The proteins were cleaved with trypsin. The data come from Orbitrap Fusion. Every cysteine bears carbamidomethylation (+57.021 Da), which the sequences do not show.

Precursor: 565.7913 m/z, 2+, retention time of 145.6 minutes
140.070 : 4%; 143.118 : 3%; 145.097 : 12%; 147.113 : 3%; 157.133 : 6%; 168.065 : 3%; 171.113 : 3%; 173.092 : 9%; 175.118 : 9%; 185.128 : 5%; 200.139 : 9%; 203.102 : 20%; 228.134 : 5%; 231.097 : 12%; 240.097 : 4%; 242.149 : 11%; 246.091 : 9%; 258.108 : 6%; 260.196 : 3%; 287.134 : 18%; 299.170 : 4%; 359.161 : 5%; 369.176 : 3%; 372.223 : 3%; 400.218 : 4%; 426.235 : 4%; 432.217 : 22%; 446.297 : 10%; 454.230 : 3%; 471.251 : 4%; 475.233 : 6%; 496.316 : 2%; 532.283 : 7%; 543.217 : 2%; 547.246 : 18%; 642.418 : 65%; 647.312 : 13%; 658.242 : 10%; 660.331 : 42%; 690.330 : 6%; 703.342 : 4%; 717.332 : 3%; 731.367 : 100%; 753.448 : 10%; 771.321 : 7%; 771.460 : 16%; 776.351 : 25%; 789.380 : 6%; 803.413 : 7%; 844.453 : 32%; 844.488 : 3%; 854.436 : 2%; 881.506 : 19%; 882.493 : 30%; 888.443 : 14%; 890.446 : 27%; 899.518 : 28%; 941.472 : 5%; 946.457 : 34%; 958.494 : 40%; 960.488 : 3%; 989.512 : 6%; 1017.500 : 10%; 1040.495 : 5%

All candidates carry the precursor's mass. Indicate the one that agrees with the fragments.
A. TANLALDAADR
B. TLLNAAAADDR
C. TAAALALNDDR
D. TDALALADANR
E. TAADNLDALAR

Final answer: A, TANLALDAADR. Ion types: b and y; matched: 11 for A, 2 for B, 4 for C, 2 for D and 4 for E.

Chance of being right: 0.99
Ion assignments: 145.097 (a2+) | 173.092 (b2+) | 175.118 (y1+) | 258.108 (int(DAA)) | 287.134 (b3+) | 299.170 (int(ANL)) | 372.223 (a4+) | 400.218 (b4+) | 432.217 (y4+) | 454.230 (b5-NH3+) | 471.251 (b5+) | 547.246 (y5+) | 660.331 (y6+) | 731.367 (y7+) | 844.453 (y8+) | 941.472 (y9-NH3+) | 958.494 (y9+)